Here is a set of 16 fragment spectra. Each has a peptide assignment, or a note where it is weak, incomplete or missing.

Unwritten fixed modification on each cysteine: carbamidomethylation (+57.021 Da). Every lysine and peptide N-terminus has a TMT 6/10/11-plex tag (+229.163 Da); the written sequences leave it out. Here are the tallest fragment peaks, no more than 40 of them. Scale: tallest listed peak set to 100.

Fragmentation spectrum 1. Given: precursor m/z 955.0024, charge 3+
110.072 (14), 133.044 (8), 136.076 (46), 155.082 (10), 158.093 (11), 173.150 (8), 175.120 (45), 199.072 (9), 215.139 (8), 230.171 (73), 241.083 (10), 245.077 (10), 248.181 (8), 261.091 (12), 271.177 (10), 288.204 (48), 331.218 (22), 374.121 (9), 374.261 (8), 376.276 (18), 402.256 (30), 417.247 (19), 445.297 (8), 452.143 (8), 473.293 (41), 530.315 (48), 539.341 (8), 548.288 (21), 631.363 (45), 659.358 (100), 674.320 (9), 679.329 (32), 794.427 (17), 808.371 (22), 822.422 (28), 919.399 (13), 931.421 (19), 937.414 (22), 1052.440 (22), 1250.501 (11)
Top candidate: TAAGEYDS(ph)DS(ph)ES(ph)EDEEMMEIR (very likely)
Monoisotopic mass: 2861.9778 Da
Mass error: +2.6 ppm
Cleavages seen: 13 of 20
Protein's organism: Mus musculus
Fragment matches:
659.358	b5
230.171	whole tag
288.204	y2
530.315	b4
136.076	Y immonium
175.120	y1
631.363	a5
473.293	b3
679.329	y5
402.256	b2
822.422	b6
808.371	y6
1052.440	y8
331.218	b1
548.288	y4
417.247	y3
794.427	a6
261.091	internal-EM
1250.501	y10-H3PO4
158.093	y1-NH3
245.077	internal-ED
271.177	y2-NH3
374.121	internal-EDE
374.261	a2
445.297	a3

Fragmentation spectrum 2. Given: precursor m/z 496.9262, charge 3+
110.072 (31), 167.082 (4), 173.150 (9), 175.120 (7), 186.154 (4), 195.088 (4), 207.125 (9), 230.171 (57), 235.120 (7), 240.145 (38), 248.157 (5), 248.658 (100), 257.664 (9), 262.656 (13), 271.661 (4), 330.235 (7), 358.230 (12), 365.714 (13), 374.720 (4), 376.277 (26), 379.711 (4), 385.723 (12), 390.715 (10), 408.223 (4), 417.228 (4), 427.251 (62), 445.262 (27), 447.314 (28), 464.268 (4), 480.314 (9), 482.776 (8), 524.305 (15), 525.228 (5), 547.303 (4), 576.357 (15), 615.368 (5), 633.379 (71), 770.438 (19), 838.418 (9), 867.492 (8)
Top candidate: QS(ph)PPHGEAK (near certain)
Monoisotopic mass: 1487.7539 Da
Mass error: +1.9 ppm
Cleavages seen: 8 of 8
Protein's organism: Mus musculus
Fragment matches:
633.379	y4
427.251	b2-H3PO4
230.171	whole tag
110.072	H immonium
447.314	y2
376.277	y1
770.438	y5
524.305	b3-H3PO4
576.357	y3
385.723	y5^2
358.230	b1
207.125	internal-PH-CO
867.492	y6
482.776	y7^2
330.235	a1
235.120	internal-PH
615.368	y4-H2O
525.228	b2
379.711	b5-H3PO4^2
408.223	b6-H3PO4^2
464.268	parent-H3PO4^3
195.088	internal-HG

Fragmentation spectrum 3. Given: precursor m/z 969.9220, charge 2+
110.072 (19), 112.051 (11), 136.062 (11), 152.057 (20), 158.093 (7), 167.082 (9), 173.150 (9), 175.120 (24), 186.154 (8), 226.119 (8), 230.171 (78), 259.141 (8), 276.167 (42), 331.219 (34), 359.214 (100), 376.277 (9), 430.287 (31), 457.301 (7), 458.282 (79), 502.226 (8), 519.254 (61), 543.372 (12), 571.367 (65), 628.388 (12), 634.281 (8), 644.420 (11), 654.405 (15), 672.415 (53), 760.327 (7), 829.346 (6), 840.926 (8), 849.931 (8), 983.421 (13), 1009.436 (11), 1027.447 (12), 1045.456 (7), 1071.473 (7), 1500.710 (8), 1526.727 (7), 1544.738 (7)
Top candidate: EVLTPTS(ph)TS(ph)DNETR (long shot) or EVLTPT(ph)S(ph)TSDNETR (long shot) or EVLTPT(ph)STS(ph)DNETR (long shot) or EVLTPTS(ph)T(ph)SDNETR (long shot)
Too few site-determining ions to place the modification firmly.
Fragment matches for the leading candidate:
359.214	b1
458.282	b2
230.171	whole tag
571.367	b3
519.254	y4
672.415	b4
276.167	y2
331.219	a1
430.287	a2
175.120	y1
654.405	b4-H2O
543.372	a3
644.420	a4
502.226	y4-NH3
259.141	y2-NH3
634.281	y5
158.093	y1-NH3

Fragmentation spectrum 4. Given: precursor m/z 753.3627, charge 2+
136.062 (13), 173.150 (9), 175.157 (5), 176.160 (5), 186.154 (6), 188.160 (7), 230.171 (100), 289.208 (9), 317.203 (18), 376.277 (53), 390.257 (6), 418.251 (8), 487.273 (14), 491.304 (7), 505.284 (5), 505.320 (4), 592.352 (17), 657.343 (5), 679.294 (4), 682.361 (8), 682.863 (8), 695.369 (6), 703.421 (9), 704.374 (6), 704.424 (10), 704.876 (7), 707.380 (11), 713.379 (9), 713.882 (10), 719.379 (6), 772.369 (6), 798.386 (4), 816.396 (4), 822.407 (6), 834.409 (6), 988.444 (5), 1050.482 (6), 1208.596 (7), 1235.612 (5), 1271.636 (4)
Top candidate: STS(ph)VDDTDK (very likely)
Monoisotopic mass: 1504.7064 Da
Mass error: +3.0 ppm
Cleavages seen: 7 of 8
Protein's organism: Mus musculus
Fragment matches:
230.171	whole tag
376.277	y1
317.203	b1
592.352	y3
487.273	b3-H3PO4
707.380	y4
289.208	a1
418.251	b2
491.304	y2
704.876	parent-H3PO4^2 isotope
822.407	y5
704.374	parent-H3PO4^2
390.257	a2
816.396	b6-H3PO4

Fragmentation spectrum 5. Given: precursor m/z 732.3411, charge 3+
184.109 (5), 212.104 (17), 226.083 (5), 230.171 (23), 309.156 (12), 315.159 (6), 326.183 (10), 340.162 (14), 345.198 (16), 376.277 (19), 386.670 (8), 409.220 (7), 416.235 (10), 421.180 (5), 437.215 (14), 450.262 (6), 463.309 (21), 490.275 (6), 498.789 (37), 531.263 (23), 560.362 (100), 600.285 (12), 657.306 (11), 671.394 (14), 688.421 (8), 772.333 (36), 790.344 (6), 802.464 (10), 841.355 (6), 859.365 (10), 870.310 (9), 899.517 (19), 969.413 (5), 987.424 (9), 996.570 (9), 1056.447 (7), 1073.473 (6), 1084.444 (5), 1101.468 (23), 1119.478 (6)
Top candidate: DADS(ph)GDSQNPPNQPSK (near certain)
Monoisotopic mass: 2193.9945 Da
Mass error: +3.2 ppm
Cleavages seen: 11 of 15
Fragment matches:
560.362	y3
498.789	y7^2
772.333	b6-H3PO4
531.263	b3
230.171	whole tag
1101.468	b9-H3PO4
463.309	y2
376.277	y1
899.517	y6
212.104	internal-NP
345.198	b1
671.394	y4-NH3
340.162	internal-QNP
437.215	internal-QNPP
600.285	b4-H3PO4
309.156	internal-NPP
657.306	b5-H3PO4
859.365	b7-H3PO4
416.235	b2
802.464	y5
987.424	b8-H3PO4
870.310	b6
996.570	y7
688.421	y4
450.262	y6^2
490.275	y7-NH3^2
184.109	internal-NP-CO

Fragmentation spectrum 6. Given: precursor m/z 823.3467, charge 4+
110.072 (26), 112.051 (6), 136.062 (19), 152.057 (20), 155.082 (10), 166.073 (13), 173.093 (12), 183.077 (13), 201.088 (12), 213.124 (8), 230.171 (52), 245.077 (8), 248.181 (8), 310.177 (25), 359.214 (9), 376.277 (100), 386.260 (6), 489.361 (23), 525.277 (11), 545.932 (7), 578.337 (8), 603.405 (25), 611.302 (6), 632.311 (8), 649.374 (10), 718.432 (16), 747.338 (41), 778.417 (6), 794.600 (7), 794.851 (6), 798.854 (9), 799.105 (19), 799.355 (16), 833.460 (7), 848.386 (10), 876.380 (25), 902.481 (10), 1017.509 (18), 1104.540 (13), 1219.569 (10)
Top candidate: no confident match

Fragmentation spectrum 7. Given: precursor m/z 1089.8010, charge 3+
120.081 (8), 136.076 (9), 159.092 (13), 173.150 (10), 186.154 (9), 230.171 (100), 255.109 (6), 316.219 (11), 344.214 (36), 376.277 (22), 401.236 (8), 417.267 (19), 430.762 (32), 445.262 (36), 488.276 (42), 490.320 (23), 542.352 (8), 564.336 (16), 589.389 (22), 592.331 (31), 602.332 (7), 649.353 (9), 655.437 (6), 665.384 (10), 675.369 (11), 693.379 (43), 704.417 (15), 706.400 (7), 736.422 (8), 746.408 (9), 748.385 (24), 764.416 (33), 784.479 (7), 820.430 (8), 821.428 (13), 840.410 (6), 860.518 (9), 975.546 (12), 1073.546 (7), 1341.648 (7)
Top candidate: NTFTAWS(ph)EEDS(ph)DYEIDDRDVNK (near certain)
Monoisotopic mass: 3266.3736 Da
Mass error: +2.3 ppm
Cleavages seen: 13 of 21
Protein's organism: Mus musculus
Fragment matches:
230.171	whole tag
693.379	b4
488.276	y6^2
344.214	b1
445.262	b2
764.416	b5
430.762	y5^2
592.331	b3
748.385	y10^2
490.320	y2
589.389	y3
376.277	y1
417.267	a2
564.336	a3
704.417	y4
159.092	W immonium
975.546	y6
675.369	b4-H2O
316.219	a1
665.384	a4
860.518	y5
136.076	Y immonium
746.408	b5-H2O
736.422	a5
120.081	F immonium
602.332	y8^2
1073.546	y7-NH3
840.410	y12-H3PO4^2

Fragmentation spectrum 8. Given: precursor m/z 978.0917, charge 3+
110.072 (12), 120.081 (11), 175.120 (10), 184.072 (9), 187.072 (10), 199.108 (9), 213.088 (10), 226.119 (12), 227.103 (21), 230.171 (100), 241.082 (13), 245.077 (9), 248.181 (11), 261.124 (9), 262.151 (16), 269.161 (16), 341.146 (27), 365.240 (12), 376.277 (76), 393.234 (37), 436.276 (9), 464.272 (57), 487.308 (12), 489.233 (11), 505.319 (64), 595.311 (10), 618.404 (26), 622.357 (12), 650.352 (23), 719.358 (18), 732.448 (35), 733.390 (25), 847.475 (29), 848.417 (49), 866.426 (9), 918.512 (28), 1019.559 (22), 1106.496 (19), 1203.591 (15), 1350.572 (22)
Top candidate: YAWT(ph)DEEEDANS(ph)LTADNLEK (near certain)
Monoisotopic mass: 2931.2506 Da
Mass error: +0.9 ppm
Cleavages seen: 10 of 19
Protein's organism: Mus musculus
Fragment matches:
230.171	whole tag
376.277	y1
505.319	y2
464.272	b2
848.417	b5-H3PO4
393.234	b1
732.448	y4
847.475	y5
918.512	y6
618.404	y3
733.390	b4-H3PO4
650.352	b3
1350.572	b9-H3PO4
1019.559	y7
1106.496	b7-H3PO4
365.240	a1
622.357	a3
487.308	y2-H2O
187.072	internal-DA
436.276	a2
245.077	internal-DE

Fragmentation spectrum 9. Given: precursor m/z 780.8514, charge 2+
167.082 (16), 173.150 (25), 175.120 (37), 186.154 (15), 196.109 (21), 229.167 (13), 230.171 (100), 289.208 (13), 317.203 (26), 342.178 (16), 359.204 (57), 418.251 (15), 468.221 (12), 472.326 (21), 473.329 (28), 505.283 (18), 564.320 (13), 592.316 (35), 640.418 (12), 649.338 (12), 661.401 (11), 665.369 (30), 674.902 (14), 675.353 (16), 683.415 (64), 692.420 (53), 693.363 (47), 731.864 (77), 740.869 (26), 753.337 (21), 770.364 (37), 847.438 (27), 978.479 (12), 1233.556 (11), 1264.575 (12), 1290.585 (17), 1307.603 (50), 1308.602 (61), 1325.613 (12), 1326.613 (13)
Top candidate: STSSTPGMGS(ph)PSR (near certain)
Monoisotopic mass: 1559.6854 Da
Mass error: +1.8 ppm
Cleavages seen: 9 of 12
Protein's organism: Mus musculus
Fragment matches:
230.171	whole tag
731.864	parent-H3PO4^2
359.204	y3
693.363	b5
770.364	y8-H3PO4
175.120	y1
592.316	b4
665.369	a5
847.438	b7
317.203	b1
505.283	b3
342.178	y3-NH3
675.353	b5-H2O
418.251	b2
289.208	a1
564.320	a4
978.479	b8

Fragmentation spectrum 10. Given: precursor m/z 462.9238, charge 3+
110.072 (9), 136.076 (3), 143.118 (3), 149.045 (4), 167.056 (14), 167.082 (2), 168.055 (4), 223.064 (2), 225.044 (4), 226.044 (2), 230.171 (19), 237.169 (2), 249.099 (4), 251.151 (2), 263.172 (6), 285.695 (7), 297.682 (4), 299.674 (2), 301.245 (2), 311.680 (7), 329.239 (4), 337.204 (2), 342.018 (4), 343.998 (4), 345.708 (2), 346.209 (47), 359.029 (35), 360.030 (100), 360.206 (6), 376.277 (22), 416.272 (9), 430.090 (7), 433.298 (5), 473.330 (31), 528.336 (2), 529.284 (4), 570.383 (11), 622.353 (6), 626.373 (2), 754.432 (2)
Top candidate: VSHS(ph)PPPK (near certain)
Monoisotopic mass: 1385.7474 Da
Mass error: +1.6 ppm
Cleavages seen: 5 of 7
Protein's organism: Mus musculus
Fragment matches:
473.330	y2
376.277	y1
230.171	whole tag
570.383	y3
416.272	b2
110.072	H immonium
311.680	b4-H3PO4^2
285.695	y3^2
360.206	b5-H3PO4^2
622.353	b4-H3PO4
329.239	b1
301.245	a1
237.169	y2^2

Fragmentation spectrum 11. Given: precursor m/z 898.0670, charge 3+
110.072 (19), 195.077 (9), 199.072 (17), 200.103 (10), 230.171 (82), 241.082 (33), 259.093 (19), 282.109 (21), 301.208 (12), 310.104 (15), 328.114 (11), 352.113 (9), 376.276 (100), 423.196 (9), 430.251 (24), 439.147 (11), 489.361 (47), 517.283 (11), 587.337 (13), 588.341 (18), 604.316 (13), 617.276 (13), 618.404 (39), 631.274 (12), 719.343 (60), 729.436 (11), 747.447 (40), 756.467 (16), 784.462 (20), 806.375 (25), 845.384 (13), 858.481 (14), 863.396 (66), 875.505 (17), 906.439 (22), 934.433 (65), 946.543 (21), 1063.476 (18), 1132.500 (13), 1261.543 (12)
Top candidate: AESSDSGAES(ph)EEEEAQEELK (near certain)
Monoisotopic mass: 2691.1690 Da
Mass error: +3.8 ppm
Cleavages seen: 15 of 19
Protein's organism: Mus musculus
Fragment matches:
376.276	y1
230.171	whole tag
863.396	b7
934.433	b8
719.343	b5
489.361	y2
747.447	y4
618.404	y3
241.082	internal-EE-H2O
806.375	b6
430.251	b2
906.439	a8
946.543	y6
259.093	internal-EE
1063.476	b9
875.505	y5
858.481	y5-NH3
845.384	b7-H2O
1132.500	b10-H3PO4
604.316	b4
301.208	b1
1261.543	b11-H3PO4
517.283	b3
729.436	y4-H2O
200.103	internal-AQ

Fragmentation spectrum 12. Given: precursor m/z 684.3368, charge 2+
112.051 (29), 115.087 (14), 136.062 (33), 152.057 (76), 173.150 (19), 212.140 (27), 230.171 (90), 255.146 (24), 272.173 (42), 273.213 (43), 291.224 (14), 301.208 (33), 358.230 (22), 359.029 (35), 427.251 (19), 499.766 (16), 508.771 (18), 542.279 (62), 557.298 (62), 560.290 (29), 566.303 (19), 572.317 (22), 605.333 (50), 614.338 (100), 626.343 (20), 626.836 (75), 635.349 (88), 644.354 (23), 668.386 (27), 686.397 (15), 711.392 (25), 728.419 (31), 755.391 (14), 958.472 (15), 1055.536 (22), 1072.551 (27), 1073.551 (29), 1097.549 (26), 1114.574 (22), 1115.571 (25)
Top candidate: AGS(ph)DAAASRPR (near certain)
Monoisotopic mass: 1366.6557 Da
Mass error: +2.4 ppm
Cleavages seen: 4 of 10
Protein's organism: Mus musculus
Fragment matches:
230.171	whole tag
635.349	parent-H3PO4^2
542.279	b4-H3PO4
273.213	a1
272.173	y2
301.208	b1
728.419	y7
711.392	y7-NH3
255.146	y2-NH3
358.230	b2
427.251	b3-H3PO4
499.766	b9-H3PO4^2
755.391	b7-H3PO4

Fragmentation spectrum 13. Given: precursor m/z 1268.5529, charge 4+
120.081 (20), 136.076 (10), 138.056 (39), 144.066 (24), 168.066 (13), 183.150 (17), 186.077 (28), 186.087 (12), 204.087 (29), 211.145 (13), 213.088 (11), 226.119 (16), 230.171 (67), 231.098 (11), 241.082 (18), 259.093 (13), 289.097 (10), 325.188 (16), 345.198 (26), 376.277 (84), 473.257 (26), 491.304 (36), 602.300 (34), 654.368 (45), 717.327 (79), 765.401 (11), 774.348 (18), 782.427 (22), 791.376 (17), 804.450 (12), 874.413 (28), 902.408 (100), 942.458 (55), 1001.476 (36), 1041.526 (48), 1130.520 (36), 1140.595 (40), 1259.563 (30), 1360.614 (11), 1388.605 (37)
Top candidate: unidentified

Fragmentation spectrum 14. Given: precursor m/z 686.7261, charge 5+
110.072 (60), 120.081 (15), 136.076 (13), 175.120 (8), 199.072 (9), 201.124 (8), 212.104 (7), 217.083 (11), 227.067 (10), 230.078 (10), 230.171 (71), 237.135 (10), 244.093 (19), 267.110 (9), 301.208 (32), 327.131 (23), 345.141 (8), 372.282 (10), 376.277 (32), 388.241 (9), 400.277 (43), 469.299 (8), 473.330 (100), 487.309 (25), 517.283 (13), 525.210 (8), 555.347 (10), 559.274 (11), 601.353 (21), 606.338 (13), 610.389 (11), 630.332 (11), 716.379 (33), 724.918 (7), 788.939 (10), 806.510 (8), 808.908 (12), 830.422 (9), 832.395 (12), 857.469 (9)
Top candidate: no confident match

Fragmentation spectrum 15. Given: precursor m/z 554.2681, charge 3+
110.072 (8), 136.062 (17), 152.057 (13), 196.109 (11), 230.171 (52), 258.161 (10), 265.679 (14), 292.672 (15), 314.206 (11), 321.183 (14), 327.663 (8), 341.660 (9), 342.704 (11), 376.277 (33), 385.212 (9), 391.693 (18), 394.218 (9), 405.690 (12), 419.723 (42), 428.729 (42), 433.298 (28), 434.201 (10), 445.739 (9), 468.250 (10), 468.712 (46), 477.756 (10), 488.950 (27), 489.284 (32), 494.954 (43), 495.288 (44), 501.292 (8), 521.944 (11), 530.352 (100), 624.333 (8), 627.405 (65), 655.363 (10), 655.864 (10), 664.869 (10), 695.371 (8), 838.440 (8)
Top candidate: ERS(ph)GAGS(ph)PPGK (near certain)
Monoisotopic mass: 1659.7788 Da
Mass error: +2.2 ppm
Cleavages seen: 8 of 10
Protein's organism: Mus musculus
Fragment matches:
530.352	y3
627.405	y4
230.171	whole tag
468.712	b7-H3PO4^2
376.277	y1
433.298	y2
292.672	b3-H3PO4^2
321.183	b4-H3PO4^2
265.679	y3^2
405.690	b5^2
314.206	y4^2
258.161	b2^2
434.201	b6^2
385.212	b6-H3PO4^2
341.660	b3^2

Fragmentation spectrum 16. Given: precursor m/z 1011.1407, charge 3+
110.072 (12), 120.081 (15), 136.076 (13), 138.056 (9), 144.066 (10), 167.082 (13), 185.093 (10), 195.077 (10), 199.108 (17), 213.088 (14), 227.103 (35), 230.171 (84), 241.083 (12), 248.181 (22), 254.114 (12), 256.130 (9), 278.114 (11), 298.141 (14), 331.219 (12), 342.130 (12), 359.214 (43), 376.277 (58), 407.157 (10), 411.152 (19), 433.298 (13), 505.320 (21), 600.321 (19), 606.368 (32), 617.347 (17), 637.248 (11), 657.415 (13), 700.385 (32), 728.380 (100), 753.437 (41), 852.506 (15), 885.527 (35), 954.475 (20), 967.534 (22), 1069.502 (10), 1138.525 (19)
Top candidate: EPSGQPEDS(ph)PEAETSTLDVFTEK (likely) or EPSGQPEDSPEAETS(ph)TLDVFTEK (long shot)
Too few site-determining ions to place the modification firmly.
Protein's organism: Mus musculus
Fragment matches for the leading candidate:
728.380	b5
230.171	whole tag
376.277	y1
359.214	b1
753.437	y4
227.103	internal-PE
606.368	y3
700.385	a5
967.534	y6
505.320	y2
954.475	b7
600.321	b4
1138.525	b9-H3PO4
199.108	internal-PE-CO
120.081	F immonium
852.506	y5
298.141	internal-PEA
167.082	internal-PS-H2O
331.219	a1
342.130	internal-PED
1069.502	b8
185.093	internal-PS

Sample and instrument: The sample originates from Mus musculus. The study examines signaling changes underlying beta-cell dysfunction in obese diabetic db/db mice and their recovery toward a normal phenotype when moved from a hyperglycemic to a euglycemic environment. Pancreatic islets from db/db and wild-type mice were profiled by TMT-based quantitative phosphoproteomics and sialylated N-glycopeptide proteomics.